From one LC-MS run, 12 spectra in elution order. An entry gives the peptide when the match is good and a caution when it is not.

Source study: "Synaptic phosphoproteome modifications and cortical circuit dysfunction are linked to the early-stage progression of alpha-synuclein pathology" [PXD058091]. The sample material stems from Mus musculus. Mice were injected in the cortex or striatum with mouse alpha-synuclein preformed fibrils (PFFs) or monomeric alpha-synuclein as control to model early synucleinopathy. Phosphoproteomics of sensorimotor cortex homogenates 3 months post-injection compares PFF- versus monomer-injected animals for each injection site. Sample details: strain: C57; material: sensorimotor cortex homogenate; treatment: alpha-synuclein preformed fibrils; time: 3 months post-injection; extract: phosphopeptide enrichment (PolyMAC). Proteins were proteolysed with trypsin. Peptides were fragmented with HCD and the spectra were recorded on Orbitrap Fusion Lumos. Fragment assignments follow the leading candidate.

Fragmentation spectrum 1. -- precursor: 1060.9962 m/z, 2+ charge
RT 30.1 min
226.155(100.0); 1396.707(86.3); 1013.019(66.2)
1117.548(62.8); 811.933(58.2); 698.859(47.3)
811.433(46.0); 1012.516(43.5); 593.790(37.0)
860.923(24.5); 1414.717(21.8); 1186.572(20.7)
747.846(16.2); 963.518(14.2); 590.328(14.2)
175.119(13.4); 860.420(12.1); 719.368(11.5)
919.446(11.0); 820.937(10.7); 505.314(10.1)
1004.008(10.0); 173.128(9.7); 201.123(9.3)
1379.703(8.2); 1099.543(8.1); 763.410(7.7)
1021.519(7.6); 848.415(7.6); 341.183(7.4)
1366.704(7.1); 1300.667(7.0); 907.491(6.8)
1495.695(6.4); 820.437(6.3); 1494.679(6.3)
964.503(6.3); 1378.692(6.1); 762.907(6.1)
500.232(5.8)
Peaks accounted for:
* 175.119 = y1
* 1099.543 = y10
* 1186.572 = y11
* 593.790 = y11++
What it could be: {"KSQDC[Carbamidomethyl]DSLSGGLAVGFS[Phospho]RR at M+1": "30%", "NSYPDLAVGSLSDS[Phospho]VTIFR": "10%", "PVGSS[Phospho]GGPGQPVNNPHDLRR": "5%", "anything else": "55%"}
Neutral mass: 2119.978 Da (M+1 peak)

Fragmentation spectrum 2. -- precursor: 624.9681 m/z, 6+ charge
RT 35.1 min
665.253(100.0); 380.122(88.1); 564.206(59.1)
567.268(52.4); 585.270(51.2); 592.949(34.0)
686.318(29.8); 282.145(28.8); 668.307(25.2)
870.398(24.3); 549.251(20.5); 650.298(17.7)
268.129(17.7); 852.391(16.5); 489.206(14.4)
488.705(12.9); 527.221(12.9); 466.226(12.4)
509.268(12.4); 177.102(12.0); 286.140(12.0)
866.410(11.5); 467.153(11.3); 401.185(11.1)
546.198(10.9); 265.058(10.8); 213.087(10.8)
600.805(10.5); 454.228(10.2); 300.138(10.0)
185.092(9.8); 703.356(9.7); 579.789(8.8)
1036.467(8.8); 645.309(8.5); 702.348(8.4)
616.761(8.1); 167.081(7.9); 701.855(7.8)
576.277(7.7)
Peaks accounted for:
* 579.789 = y10++
* 645.309 = y11++
* 701.855 = y12++
* 177.102 = a2
What it could be: {"GFQPSRPTAQQEPDGKPASS[Phospho]PVIMASQTTHKEEK": "35%", "GFQPS[Phospho]RPTAQQEPDGKPASSPVIMASQTTHKEEK": "10%", "GFQPSRPTAQQEPDGKPAS[Phospho]SPVIMASQTTHKEEK": "10%", "GFQPSRPT[Phospho]AQQEPDGKPASSPVIMASQTTHKEEK": "5%", "anything else": "40%"}
Neutral mass: 3743.765 Da

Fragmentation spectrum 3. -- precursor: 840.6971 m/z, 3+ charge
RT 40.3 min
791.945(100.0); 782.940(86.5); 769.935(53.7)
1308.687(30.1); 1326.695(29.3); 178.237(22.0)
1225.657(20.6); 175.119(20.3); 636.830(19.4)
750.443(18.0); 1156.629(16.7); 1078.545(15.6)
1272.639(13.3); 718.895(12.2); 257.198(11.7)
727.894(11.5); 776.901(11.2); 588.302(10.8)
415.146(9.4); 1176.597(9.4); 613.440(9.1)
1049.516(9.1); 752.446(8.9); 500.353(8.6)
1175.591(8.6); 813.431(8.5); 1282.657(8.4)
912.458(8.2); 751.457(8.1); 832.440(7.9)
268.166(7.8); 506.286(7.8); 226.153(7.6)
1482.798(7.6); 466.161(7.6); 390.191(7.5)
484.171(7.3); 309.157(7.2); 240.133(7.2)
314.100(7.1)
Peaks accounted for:
* 175.119 = y1
* 1078.545 = y9
* 1175.591 = y10
* 588.302 = y10++
* 1272.639 = y11
* 636.830 = y11++
* 314.100 = b3-H3PO4
* 415.146 = b4-H3PO4
* 1176.597 = y10 isotope
What it could be: {"[Acetyl]-S[Phospho]SDTS[Phospho]PAVVTTPPPPSMPHKER": "15%", "[Acetyl]-S[Phospho]SDTSPAVVTT[Phospho]PPPPSMPHKER": "15%", "[Acetyl]-SS[Phospho]DTSPAVVTT[Phospho]PPPPSMPHKER": "10%", "[Acetyl]-SS[Phospho]DTS[Phospho]PAVVTTPPPPSMPHKER": "10%", "anything else": "50%"}
Neutral mass: 2519.069 Da

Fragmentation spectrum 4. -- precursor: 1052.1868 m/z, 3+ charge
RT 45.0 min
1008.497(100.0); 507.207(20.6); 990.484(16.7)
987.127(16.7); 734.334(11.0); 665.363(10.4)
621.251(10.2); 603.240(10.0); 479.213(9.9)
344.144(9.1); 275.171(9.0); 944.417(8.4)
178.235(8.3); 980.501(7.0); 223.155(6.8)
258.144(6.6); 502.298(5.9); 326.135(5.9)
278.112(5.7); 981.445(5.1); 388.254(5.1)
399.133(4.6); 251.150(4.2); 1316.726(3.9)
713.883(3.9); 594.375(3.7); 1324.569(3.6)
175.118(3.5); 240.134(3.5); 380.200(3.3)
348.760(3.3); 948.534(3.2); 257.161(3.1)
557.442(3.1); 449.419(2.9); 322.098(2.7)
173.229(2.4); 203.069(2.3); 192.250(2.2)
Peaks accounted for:
* 175.118 = y1
* 594.375 = y5
* 948.534 = y8
* 1316.726 = y12
* 251.150 = b2
* 380.200 = b3
* 1008.497 = b8
* 990.484 = b8-H2O
* 223.155 = a2
* 980.501 = a8
* 240.134 = EK-H2O internal
* 258.144 = EK internal
What it could be: {"HLEELEEKSAT[Phospho]PPPAEPASLPQEPPKPR": "65%", "HLEELEEKS[Phospho]ATPPPAEPASLPQEPPKPR": "20%", "HLEELEEKSATPPPAEPAS[Phospho]LPQEPPKPR": "5%"}
Source protein: Ras GTPase-activating protein-binding protein 2 (G3bp2, Q3U931)
Species: Mus musculus
Neutral mass: 3153.539 Da

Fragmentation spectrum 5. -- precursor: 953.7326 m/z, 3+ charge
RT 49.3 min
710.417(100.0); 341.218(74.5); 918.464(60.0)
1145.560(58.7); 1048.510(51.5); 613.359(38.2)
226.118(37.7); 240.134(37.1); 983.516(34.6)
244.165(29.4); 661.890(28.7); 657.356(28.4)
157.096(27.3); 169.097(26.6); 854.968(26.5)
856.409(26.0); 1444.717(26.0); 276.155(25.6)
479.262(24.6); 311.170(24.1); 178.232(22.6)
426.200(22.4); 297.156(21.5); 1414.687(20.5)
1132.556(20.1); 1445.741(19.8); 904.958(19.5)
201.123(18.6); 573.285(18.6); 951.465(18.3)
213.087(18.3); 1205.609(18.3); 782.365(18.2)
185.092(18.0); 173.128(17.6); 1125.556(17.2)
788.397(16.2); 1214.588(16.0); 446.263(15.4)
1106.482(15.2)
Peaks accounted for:
* 244.165 = y2
* 341.218 = y3
* 657.356 = y7
* 788.397 = y8
* 951.465 = y9
* 1048.510 = y10
* 1145.560 = y11
* 573.285 = y11++
* 1214.588 = y12-H3PO4
* 297.156 = b4-H2O
What it could be: {"GGSLGC[Carbamidomethyl]QTETDPDTQS[Phospho]PPYMGATSPPK": "75%", "anything else": "25%"}
Neutral mass: 2858.176 Da
Looks chimeric with: APAPAAPAAAEPQAEAPAAAASSEQSVAVKE/3 at m/z 953.48, with b2 169.097, b3 240.134, y2 276.155, y4 446.263, b6 479.262, b11 918.464, b16 1414.687, y15 1444.717

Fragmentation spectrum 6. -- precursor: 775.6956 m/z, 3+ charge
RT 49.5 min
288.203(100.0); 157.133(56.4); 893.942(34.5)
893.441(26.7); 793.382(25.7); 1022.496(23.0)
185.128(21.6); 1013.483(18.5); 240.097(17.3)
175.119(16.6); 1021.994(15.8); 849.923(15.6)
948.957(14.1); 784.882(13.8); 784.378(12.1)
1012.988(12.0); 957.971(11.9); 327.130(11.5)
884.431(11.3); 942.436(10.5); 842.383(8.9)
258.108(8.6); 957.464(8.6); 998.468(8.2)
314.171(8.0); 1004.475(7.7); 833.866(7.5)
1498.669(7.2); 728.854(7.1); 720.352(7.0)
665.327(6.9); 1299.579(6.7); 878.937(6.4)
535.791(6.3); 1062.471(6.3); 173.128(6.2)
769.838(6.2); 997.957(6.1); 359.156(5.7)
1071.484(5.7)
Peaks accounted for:
* 175.119 = y1
* 288.203 = y2
* 842.383 = y14++
* 942.436 = y16++
* 185.128 = b2
* 314.171 = b3
* 535.791 = y10-H3PO4++
* 728.854 = y13-H3PO4++
* 793.382 = y14-H3PO4++
* 833.866 = y14-NH3++
* 849.923 = y15-H3PO4++
* 893.441 = y16-H3PO4++
* 957.464 = y17-H3PO4++
* 997.957 = y17-NH3++
* 1021.994 = y18-H3PO4++
* 1062.471 = y18-NH3++
* 157.133 = a2
* 240.097 = EQ-H2O internal
* 258.108 = EQ internal
* 893.942 = y16-H3PO4++ isotope
* 957.971 = y17-H3PO4++ isotope
* 998.468 = y17-NH3++ isotope
* 1022.496 = y18-H3PO4++ isotope
What it could be: {"AIEQSIEQEEGLNRSS[Phospho]ADLR": "45%", "AIEQSIEQEEGLNRS[Phospho]SADLR": "40%"}
Source protein: Syntaxin-1B (Stx1b, P61264)
Species: Mus musculus
Neutral mass: 2324.065 Da

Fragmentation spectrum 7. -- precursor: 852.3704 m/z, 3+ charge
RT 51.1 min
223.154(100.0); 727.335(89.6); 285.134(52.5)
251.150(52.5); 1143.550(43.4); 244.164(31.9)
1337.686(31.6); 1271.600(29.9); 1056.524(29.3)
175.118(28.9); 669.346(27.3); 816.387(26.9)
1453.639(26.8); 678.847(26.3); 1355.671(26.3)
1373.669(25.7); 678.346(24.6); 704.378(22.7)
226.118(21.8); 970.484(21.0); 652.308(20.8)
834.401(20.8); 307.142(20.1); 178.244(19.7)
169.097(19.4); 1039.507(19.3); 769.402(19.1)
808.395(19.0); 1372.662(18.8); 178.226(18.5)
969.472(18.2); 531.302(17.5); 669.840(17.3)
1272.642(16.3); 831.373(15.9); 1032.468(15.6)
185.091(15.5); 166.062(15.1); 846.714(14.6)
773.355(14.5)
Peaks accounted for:
* 175.118 = y1
* 531.302 = y4
* 769.402 = y6
* 969.472 = y8
* 1056.524 = y9
* 1143.550 = y10
* 1271.600 = y11
* 1372.662 = y12
* 285.134 = b2
* 1039.507 = y9-NH3
* 1373.669 = y12 isotope
What it could be: {"FHDTSS[Phospho]PLM[Oxidation]ATQSSAETHWAVR": "55%", "FHDTS[Phospho]SPLM[Oxidation]ATQSSAETHWAVR": "20%", "FHDT[Phospho]SSPLM[Oxidation]ATQSSAETHWAVR": "10%"}
Source protein: Epidermal growth factor receptor substrate 15-like 1 (Eps15l1, Q60902)
Species: Mus musculus
Neutral mass: 2554.089 Da

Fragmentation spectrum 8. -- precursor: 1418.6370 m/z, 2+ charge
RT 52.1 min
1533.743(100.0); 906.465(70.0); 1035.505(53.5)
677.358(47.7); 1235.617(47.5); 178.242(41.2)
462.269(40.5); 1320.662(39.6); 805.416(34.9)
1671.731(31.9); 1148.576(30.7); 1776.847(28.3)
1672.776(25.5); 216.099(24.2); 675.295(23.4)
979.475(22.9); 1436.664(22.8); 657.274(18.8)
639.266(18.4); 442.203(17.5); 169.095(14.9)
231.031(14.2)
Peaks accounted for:
* 462.269 = y4
* 677.358 = y6
* 805.416 = y7
* 906.465 = y8
* 1035.505 = y9
* 1148.576 = y10
* 1235.617 = y11
* 1533.743 = y14
* 216.099 = b2
* 675.295 = b7
* 1776.847 = y17-H3PO4
* 657.274 = b7-H2O
What it could be: {"SQSSEGVSSLSSS[Phospho]PSNSLETQSQSLSR": "60%", "SQSSEGVSSLS[Phospho]SSPSNSLETQSQSLSR": "15%", "SQSSEGVSSLSS[Phospho]SPSNSLETQSQSLSR": "10%", "anything else": "15%"}
Neutral mass: 2835.259 Da

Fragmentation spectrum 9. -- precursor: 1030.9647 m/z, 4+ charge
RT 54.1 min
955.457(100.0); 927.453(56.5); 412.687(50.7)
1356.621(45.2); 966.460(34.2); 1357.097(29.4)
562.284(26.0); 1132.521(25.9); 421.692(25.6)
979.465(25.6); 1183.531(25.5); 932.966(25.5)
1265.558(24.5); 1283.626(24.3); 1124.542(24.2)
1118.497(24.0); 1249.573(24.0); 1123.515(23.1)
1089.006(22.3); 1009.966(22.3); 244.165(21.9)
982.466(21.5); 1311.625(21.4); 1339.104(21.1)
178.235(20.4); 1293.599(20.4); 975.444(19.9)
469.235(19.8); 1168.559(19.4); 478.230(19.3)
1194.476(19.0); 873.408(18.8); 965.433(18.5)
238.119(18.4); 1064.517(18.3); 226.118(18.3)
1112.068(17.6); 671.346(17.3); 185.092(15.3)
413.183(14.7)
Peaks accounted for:
* 1357.097 = y25++
* 421.692 = b8++
* 955.457 = b9
* 478.230 = b9++
* 562.284 = b11++
* 1311.625 = b13
* 671.346 = y6-H3PO4
* 873.408 = y8-H3PO4
* 966.460 = y18-H3PO4++
* 1009.966 = y19-H3PO4++
* 1089.006 = y21-H3PO4++
* 1132.521 = y22-H3PO4++
* 1356.621 = y26-H3PO4++
* 413.183 = b4-NH3
* 412.687 = b8-H2O++
* 469.235 = b9-H2O++
* 1293.599 = b13-H2O
* 1283.626 = a13
* 185.092 = PS internal
What it could be: {"SRGEHSSTLPASTPSYTSGTSPTSLSSLEEDSDSS[Phospho]PSRR": "30%", "SRGEHSSTLPASTPSYTSGTS[Phospho]PTSLSSLEEDSDSSPSRR": "25%", "SRGEHSSTLPASTPSYTSGTSPTSLSSLEEDSDSSPS[Phospho]RR": "10%", "SRGEHSSTLPASTPSYTSGTSPTSLSSLEEDSDS[Phospho]SPSRR": "5%", "anything else": "30%"}
Neutral mass: 4119.830 Da

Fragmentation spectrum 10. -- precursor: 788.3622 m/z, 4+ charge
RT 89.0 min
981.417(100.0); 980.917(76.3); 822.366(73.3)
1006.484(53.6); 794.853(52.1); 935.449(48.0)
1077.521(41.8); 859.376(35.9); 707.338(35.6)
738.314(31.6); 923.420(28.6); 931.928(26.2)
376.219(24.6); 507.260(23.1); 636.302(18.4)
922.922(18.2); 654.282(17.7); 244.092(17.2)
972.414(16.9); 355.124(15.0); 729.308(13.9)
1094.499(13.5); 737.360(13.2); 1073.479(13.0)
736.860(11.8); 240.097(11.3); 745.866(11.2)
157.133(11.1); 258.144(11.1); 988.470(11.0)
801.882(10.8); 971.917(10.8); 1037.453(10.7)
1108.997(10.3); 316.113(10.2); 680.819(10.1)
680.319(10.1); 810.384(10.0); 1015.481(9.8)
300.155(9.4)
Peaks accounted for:
* 376.219 = y3
* 507.260 = y4
* 636.302 = y5
* 707.338 = y6
* 822.366 = y7
* 935.449 = y8
* 1006.484 = y9
* 1077.521 = y10
* 738.314 = b14++
* 794.853 = b15++
* 859.376 = b16++
* 980.917 = b18++
* 654.282 = b18+++
* 1037.453 = b19++
* 258.144 = y2-NH3
* 988.470 = y9-H2O
* 729.308 = b14-H2O++
* 745.866 = b15-H3PO4++
* 810.384 = b16-H3PO4++
* 931.928 = b18-H3PO4++
* 971.917 = b18-H2O++
* 244.092 = QD internal
* 300.155 = DLA internal
* 316.113 = DAE internal
* 972.414 = b18-H2O++ isotope
* 981.417 = b18++ isotope
What it could be: {"KKSEPSS[Phospho]PDHGSSAIEQDLAALDAEMTQK": "45%", "KKSEPS[Phospho]SPDHGSSAIEQDLAALDAEMTQK": "15%", "KKS[Phospho]EPSSPDHGSSAIEQDLAALDAEMTQK": "10%", "KKSEPSSPDHGS[Phospho]SAIEQDLAALDAEMTQK": "10%", "anything else": "20%"}
Neutral mass: 3149.420 Da

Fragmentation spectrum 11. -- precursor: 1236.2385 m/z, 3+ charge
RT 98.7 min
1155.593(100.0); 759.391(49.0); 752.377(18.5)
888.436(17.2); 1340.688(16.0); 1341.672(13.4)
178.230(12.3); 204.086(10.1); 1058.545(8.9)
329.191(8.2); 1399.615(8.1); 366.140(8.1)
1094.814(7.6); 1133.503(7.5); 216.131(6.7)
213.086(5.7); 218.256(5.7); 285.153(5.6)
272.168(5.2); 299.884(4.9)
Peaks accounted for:
* 272.168 = y2
* 329.191 = y3
* 759.391 = y6
* 888.436 = y7
* 1058.545 = y9
* 1155.593 = y10
* 1340.688 = y12
* 216.131 = b2
* 285.153 = b3-H3PO4
What it could be: {"SKS[Phospho]LSMNTELASMGSEIFSGTQGQPGIEPWFGPR": "25%", "SKSLS[Phospho]MNTELASMGSEIFSGTQGQPGIEPWFGPR": "10%", "S[Phospho]KSLSMNTELASMGSEIFSGTQGQPGIEPWFGPR": "10%", "SKSLSMNTELAS[Phospho]MGSEIFSGTQGQPGIEPWFGPR": "10%", "anything else": "45%"}
Neutral mass: 3705.694 Da

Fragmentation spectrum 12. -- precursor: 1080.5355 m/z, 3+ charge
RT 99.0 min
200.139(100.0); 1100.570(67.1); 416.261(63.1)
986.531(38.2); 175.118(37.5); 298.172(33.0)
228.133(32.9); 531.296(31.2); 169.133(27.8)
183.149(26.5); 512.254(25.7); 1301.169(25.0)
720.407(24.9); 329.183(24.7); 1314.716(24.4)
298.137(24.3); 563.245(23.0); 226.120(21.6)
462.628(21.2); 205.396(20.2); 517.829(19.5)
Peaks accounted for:
* 175.118 = y1
* 416.261 = y3
* 531.296 = y4
* 986.531 = y8
* 1100.570 = y9
* 1314.716 = y11
* 228.133 = b2
* 329.183 = b3
* 200.139 = a2
What it could be: {"NITGSS[Phospho]PVADFSAIKELDTLNNEIVDLQR": "60%", "NITGSSPVADFS[Phospho]AIKELDTLNNEIVDLQR": "15%", "NITGS[Phospho]SPVADFSAIKELDTLNNEIVDLQR": "10%", "anything else": "15%"}
Source protein: Epidermal growth factor receptor substrate 15 (Eps15, P42567)
Species: Mus musculus
Neutral mass: 3238.585 Da